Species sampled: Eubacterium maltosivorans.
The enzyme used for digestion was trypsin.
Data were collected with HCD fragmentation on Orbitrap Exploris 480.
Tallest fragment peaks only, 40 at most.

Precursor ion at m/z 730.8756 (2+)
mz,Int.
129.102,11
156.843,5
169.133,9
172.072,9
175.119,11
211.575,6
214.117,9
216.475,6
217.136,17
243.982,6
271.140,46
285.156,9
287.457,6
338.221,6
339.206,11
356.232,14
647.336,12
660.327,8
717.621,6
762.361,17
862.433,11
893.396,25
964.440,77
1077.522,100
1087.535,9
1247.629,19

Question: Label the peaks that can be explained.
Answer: 175.119 (y1 +R), 647.336 (y5), 762.361 (y6 +D), 893.396 (y7 +M), 964.440 (y8 +A), 1077.522 (y9 +I), 1247.629 (y11 +GI), 214.117 (b2 +VN), 271.140 (b3 +G), 172.072 (internal-NG), 285.156 (internal-NGI)

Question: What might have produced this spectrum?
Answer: VNGIIAMDEETIR [near certain]